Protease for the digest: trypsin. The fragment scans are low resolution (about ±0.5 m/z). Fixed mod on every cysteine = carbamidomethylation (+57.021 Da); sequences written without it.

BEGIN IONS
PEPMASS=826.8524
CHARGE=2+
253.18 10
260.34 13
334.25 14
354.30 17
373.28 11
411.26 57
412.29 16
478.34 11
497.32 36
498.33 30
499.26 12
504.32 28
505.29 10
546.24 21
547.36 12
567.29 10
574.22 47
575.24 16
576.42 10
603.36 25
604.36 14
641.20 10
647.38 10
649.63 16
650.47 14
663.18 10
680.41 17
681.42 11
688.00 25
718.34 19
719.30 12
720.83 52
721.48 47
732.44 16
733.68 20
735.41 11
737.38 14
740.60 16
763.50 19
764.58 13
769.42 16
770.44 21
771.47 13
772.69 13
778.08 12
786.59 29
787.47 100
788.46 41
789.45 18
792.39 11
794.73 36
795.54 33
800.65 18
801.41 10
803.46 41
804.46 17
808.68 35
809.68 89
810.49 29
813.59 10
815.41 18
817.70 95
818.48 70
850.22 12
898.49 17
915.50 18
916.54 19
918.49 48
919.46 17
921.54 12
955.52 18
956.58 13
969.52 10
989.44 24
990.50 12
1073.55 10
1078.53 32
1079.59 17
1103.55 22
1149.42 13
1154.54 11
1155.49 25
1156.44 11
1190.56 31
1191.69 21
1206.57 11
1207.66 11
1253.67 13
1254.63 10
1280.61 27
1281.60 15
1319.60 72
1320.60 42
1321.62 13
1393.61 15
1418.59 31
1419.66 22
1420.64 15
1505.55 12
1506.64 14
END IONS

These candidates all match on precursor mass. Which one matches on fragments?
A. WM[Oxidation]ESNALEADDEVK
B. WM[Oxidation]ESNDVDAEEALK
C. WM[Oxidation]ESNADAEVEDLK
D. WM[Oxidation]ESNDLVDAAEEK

WM[Oxidation]ESNADAEVEDLK (C). Matched b and y ions: 9 for A, 9 for B, 18 for C and 8 for D.

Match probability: 90%
Annotation:
- y(2)+, 260.34
- y(4)+, 504.32
- y(5)+, 603.36
- y(6)+, 732.44
- y(7)+, 803.46
- y(8)+, 918.49
- y(9)+, 989.44
- y(10)+, 1103.55
- y(11)+, 1190.56
- y(12)+, 1319.60
- b(2)+, 334.25
- b(6)+, 735.41
- b(10)+, 1149.42
- b(12)+, 1393.61
- b(13)+, 1506.64
- b(6)-NH3+, 718.34
- precursor-H2O++, 817.70
- y(4)+ 13C, 505.29
- b(6)-NH3+ 13C, 719.30
- y(7)+ 13C, 804.46
- y(8)+ 13C, 919.46
- y(9)+ 13C, 990.50
- y(11)+ 13C, 1191.69
- y(12)+ 13C, 1320.60